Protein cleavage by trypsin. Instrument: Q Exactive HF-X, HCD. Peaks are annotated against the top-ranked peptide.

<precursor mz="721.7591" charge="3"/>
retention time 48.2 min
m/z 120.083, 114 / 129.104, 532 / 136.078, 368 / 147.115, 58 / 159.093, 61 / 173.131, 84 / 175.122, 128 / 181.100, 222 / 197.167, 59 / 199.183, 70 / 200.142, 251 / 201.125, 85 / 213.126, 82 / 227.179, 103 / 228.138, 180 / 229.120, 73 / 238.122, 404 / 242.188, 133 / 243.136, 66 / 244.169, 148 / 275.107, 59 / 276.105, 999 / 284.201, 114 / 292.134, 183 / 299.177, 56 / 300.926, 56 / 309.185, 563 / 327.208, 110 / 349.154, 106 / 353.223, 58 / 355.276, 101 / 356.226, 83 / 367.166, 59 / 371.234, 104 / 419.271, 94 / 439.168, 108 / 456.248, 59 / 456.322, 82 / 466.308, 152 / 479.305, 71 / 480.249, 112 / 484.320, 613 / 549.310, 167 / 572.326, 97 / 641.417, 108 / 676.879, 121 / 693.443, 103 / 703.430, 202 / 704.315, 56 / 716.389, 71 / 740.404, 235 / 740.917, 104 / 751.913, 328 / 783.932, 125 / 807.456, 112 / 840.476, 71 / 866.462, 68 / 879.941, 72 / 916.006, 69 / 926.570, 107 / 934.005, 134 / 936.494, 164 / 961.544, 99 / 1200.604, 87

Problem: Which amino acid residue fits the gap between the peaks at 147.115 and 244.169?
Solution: Difference 97.054, in line with proline (P) (residue mass 97.053).

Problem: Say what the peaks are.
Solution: 147.115 = y1, 244.169 = y2, 641.417 = y5, 926.570 = y7, 783.932 = y14²⁺, 840.476 = y15²⁺, 961.544 = y17²⁺, 242.188 = b2, 371.234 = b3, 484.320 = b4, 129.104 = y1-H2O, 353.223 = b3-H2O, 466.308 = b4-H2O, 456.322 = a4, 159.093 = immonium W

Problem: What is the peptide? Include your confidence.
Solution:
  IKEILSPGANDVWVIQRPK (99%)

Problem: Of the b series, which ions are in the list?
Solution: b2, b3 and b4.

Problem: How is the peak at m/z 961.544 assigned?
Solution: The ion at m/z 961.544 is y17²⁺, corresponding to the last 17 residues (EILSPGANDVWVIQRPK), charge 2+.

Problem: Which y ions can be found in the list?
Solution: y1, y2, y5, y7, y14, y15 and y17.

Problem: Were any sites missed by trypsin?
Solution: The sequence shows 1: after K2.